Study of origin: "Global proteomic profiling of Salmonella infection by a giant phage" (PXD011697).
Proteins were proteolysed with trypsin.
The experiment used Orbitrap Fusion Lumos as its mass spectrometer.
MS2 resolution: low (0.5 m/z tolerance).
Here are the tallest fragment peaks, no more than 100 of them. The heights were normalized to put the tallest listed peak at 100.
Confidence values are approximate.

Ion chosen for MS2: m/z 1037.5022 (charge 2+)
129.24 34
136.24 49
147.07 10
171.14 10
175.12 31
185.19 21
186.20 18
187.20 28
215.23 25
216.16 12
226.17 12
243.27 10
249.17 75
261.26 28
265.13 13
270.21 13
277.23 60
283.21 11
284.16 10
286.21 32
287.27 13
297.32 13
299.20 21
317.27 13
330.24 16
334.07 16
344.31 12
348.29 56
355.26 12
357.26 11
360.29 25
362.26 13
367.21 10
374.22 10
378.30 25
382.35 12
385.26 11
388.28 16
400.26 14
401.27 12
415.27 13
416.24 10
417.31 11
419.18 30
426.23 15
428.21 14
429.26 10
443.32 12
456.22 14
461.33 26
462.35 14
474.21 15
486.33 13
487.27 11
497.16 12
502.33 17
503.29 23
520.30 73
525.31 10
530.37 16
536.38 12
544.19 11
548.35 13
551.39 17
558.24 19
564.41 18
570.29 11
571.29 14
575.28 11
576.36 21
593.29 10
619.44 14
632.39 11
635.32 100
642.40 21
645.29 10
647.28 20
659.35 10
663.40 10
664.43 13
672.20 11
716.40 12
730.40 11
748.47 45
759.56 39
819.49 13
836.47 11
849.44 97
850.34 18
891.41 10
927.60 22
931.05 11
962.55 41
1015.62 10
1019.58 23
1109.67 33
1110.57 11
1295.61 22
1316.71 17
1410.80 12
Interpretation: LYTTNADGEFITIDTASNK (secure)
PTMs: none
Formula: C90H140N22O34
Calculated mass: 2072.9902 Da
Precursor mass error: -0.2 ppm
Intensity explained: 51%
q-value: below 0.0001
Observed mass: 2072.990 Da
Matched peaks: [(147.07, "y1+"), (261.26, "y2+"), (348.29, "y3+"), (419.18, "y4+"), (520.30, "y5+"), (635.32, "y6+"), (748.47, "y7+"), (849.44, "y8+"), (962.55, "y9+"), (1109.67, "y10+"), (1295.61, "y12+"), (1410.80, "y13+"), (277.23, "b2+"), (378.30, "b3+"), (593.29, "b5+"), (664.43, "b6+"), (836.47, "b8+"), (129.24, "y1-H2O+"), (330.24, "y3-H2O+"), (502.33, "y5-H2O+"), (503.29, "y5-NH3+"), (730.40, "y7-H2O+"), (360.29, "b3-H2O+"), (461.33, "b4-H2O+"), (575.28, "b5-H2O+"), (576.36, "b5-NH3+"), (647.28, "b6-NH3+"), (819.49, "b8-NH3+"), (249.17, "a2+"), (136.24, "Y immonium"), (850.34, "y8+ 13C"), (1110.57, "y10+ 13C")]